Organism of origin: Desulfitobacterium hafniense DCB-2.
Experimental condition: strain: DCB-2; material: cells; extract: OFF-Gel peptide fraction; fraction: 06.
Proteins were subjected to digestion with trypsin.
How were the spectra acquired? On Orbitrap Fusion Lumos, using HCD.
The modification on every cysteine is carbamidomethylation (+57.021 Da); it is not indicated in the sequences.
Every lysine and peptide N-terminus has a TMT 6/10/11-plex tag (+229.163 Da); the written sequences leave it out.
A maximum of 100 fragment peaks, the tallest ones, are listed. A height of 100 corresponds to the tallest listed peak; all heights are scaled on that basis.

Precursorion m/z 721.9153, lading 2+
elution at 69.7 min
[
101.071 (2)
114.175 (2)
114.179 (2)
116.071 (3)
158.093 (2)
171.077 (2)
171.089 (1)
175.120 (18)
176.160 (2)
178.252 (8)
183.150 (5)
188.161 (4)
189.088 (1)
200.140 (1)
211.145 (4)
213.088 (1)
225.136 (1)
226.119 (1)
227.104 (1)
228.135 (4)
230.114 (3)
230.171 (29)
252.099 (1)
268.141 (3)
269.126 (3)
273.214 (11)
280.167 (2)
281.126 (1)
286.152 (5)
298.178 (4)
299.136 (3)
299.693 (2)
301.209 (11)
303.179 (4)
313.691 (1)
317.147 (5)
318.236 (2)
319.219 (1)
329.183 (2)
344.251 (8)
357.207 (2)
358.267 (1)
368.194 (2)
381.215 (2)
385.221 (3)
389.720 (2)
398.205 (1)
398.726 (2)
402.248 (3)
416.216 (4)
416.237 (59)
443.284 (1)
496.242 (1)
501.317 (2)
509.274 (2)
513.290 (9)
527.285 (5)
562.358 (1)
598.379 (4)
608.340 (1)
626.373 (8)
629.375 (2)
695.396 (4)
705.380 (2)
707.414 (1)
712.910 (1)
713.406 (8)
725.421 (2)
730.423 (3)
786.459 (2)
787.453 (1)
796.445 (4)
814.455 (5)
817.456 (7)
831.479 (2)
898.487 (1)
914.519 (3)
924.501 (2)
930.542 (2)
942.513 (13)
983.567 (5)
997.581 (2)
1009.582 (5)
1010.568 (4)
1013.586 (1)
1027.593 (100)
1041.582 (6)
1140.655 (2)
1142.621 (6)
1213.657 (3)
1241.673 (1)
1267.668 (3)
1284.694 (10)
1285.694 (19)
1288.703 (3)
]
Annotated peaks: y1 +R at 175.120, y2 +Q at 303.179, y3 +V at 402.248, y4 +V at 501.317, y5 +Q at 629.375, y6 +T at 730.423, y7 +S at 817.456, y8 +I at 930.542, y9 +P at 1027.593, y10 +D at 1142.621, b1 +A at 301.209, b2 +D at 416.237, b3 +P at 513.290, b4 +I at 626.373, b5 +S at 713.406, b6 +T at 814.455, b7 +Q at 942.513, b8 +V at 1041.582, b9 +V at 1140.655, y1-NH3 at 158.093, y2-NH3 at 286.152, y3-NH3 at 385.221, y9-H2O at 1009.582, y9-NH3 at 1010.568, b5-H2O at 695.396, b6-H2O at 796.445, b7-H2O at 924.501, a1 at 273.214, a4 at 598.379, a6 at 786.459, a7 at 914.519, a8 at 1013.586, precursor-H2O(2+) at 712.910, int. ST-H2O at 171.077, int. PI-CO at 183.150, int. ST at 189.088, int. QV-CO at 200.140, int. PI at 211.145, int. DP at 213.088, int. QV at 228.135, int. TQ at 230.114, int. PIS-H2O at 280.167, int. PIS at 298.178, int. STQ-H2O at 299.136, int. STQ at 317.147, int. TQV at 329.183, int. STQV at 416.216, int. PISTQ at 527.285, imm Q at 101.071, intact tag at 230.171
Suggested sequence: ADPISTQVVQR (0.99)
PTMs: only the fixed ones; Precursor mass error: +4.8 ppm; Bonds covered: 10 of 10; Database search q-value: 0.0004; Protein: Adenylosuccinate lyase (Dhaf_1473, B8FP00); Protein's organism: Desulfitobacterium hafniense; Residues the ladder does not order: none